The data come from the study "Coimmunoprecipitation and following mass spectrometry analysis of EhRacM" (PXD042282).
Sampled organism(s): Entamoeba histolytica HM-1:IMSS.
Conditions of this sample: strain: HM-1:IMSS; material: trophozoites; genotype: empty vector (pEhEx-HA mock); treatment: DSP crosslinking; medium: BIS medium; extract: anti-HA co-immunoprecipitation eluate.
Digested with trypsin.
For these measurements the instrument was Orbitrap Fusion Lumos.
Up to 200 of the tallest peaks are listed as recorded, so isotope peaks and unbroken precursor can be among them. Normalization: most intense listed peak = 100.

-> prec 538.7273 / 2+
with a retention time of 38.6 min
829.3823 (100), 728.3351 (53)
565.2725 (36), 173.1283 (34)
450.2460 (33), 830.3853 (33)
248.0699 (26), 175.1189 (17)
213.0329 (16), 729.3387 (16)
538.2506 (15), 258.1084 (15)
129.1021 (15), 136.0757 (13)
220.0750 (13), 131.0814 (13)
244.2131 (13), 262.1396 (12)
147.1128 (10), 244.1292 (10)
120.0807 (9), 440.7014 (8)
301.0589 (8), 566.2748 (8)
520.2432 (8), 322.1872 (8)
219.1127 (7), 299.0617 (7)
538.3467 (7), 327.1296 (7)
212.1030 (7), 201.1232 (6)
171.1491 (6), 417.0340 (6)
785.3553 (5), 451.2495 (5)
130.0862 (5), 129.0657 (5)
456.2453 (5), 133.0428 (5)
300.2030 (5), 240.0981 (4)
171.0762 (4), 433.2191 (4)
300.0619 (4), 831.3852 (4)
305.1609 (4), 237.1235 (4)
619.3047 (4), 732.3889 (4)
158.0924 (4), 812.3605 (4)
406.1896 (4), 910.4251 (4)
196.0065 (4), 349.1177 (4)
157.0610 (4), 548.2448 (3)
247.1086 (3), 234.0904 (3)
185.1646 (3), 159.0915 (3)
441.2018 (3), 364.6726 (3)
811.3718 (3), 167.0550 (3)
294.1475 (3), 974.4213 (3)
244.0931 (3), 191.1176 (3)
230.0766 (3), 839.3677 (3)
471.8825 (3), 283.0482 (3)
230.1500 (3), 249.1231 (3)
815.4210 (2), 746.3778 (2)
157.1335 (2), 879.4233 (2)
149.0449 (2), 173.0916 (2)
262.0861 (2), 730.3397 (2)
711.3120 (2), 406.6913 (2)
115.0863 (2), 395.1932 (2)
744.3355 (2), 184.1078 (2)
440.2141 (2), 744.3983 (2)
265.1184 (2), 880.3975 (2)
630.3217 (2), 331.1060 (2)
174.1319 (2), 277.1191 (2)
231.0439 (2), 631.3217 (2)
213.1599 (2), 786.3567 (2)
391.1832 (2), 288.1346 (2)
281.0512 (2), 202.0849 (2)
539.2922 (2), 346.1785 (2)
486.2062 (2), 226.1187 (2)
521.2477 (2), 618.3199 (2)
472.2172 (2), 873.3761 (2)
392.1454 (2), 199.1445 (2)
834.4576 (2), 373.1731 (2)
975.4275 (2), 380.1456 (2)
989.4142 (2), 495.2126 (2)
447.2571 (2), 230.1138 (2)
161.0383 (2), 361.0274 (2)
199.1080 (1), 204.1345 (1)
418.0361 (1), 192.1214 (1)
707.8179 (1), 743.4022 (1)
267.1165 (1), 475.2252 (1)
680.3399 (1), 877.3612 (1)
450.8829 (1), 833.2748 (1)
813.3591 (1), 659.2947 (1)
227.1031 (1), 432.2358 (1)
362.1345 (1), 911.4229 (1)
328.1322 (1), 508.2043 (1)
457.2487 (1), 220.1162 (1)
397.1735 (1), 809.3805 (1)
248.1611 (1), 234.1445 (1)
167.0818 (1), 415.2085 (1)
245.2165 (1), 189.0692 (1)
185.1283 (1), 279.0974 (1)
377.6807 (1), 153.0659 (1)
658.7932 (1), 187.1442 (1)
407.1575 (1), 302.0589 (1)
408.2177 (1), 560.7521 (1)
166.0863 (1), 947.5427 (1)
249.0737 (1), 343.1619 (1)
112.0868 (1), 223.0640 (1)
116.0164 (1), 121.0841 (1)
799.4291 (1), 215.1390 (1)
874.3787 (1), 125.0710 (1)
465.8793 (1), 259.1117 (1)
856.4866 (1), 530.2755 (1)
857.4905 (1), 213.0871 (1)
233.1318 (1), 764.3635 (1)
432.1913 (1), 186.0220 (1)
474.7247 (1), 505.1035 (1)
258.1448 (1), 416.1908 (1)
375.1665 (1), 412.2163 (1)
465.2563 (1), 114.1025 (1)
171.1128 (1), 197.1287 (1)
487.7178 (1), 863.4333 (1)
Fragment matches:
m/z 175.1189: y(1)+ +R
m/z 322.1872: y(2)+ +F
m/z 450.2460: y(3)+ +Q
m/z 565.2725: y(4)+ +D
m/z 728.3351: y(5)+ +Y
m/z 364.6726: y(5)++
m/z 829.3823: y(6)+ +T
m/z 989.4142: y(7)+ +C(+57.02)
m/z 495.2126: y(7)++
m/z 248.0699: b(2)+ +SC(+57.02)
m/z 349.1177: b(3)+ +T
m/z 158.0924: y(1)-NH3+
m/z 305.1609: y(2)-NH3+
m/z 432.2358: y(3)-H2O+
m/z 433.2191: y(3)-NH3+
m/z 548.2448: y(4)-NH3+
m/z 711.3120: y(5)-NH3+
m/z 811.3718: y(6)-H2O+
m/z 812.3605: y(6)-NH3+
m/z 406.1896: y(6)-H2O++
m/z 486.2062: y(7)-H2O++
m/z 331.1060: b(3)-H2O+
m/z 220.0750: a(2)+
m/z 234.0904: C(+57.02)T-CO internal
m/z 237.1235: TY-CO internal
m/z 244.0931: DQ internal
m/z 247.1086: TY-H2O internal
m/z 262.0861: C(+57.02)T internal
m/z 265.1184: TY internal
m/z 279.0974: YD internal
m/z 362.1345: TYD-H2O internal
m/z 380.1456: TYD internal
m/z 407.1575: YDQ internal
m/z 508.2043: TYDQ internal
m/z 112.0868: imm R-NH3
m/z 120.0807: imm F
m/z 133.0428: imm C(cam)
m/z 136.0757: imm Y
m/z 121.0841: imm F isotope
m/z 249.0737: b(2)+ isotope
m/z 406.6913: y(6)-H2O++ isotope
m/z 451.2495: y(3)+ isotope
m/z 566.2748: y(4)+ isotope
m/z 729.3387: y(5)+ isotope
m/z 730.3397: y(5)+ 2nd isotope
m/z 813.3591: y(6)-NH3+ isotope
m/z 830.3853: y(6)+ isotope
m/z 831.3852: y(6)+ 2nd isotope
Possible peptides:
  SC(+57.02)TYDQFR | 99%
Modified residues: carbamidomethylation on C2
Molecular formula: C45H65N13O16S
Calculated mass: 1075.4393 Da
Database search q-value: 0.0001
Protein match: CXXC-rich protein (EHI_111990, C4M7I1)
Location: 491-498
Taxon: Entamoeba histolytica
Observed mass: 1075.440 Da
Looks chimeric with: SLPNDLTESHPEM(+15.99)K, 3+, precursor 538.59. Ions: y(1)+ 147.1128, b(2)+ 201.1232, y(2)+ 294.1475, b(4)+ 412.2163, y(4)+ 520.2432, y(6)+ 744.3355, y(7)+ 873.3761, y(8)+ 974.4213